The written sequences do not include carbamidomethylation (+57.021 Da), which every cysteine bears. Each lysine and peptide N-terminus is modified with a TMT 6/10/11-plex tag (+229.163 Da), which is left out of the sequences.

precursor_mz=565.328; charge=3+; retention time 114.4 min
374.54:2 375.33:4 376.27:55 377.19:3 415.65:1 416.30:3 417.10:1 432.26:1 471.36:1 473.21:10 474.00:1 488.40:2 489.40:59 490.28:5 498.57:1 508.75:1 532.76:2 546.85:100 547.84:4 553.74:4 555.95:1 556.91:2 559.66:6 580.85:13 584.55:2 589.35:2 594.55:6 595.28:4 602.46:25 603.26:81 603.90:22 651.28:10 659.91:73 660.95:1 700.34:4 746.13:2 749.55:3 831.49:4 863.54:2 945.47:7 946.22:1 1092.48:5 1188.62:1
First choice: DIQNMNFLLK
Assignment confidence: confident, 99%
Elemental formula: C71[13C]8H130N16[15N]2O20S
Bonds covered: 6 of 9
Protein match: Kinectin (KTN1, Q86UP2)
Location: 639-648
Measured neutral mass: 1692.962 Da
Order taken from the database: D1-N4
Ions assigned:
* 375.33 = y4++
* 376.27 = y1+
* 377.19 = y1+ isotope
* 416.30 = b5++
* 473.21 = b6++
* 489.40 = y2+
* 490.28 = y2+ isotope
* 546.85 = b7++
* 559.66 = p-H2O+++
* 594.55 = b8-H2O++
* 602.46 = y3+
* 603.26 = b8++
* 651.28 = b9-H2O++ or b9-NH3++
* 659.91 = b9++
* 700.34 = b4+
* 749.55 = y4+
* 831.49 = b5+
* 863.54 = y5+
* 945.47 = b6+
* 1092.48 = b7+

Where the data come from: Sample origin: Homo sapiens. Experimental condition: fraction: 2. Proteins were subjected to digestion with trypsin. The instrument in this experiment was Orbitrap Fusion Lumos; ions were fragmented by CID. Expect fragment mass errors of up to 0.5 m/z.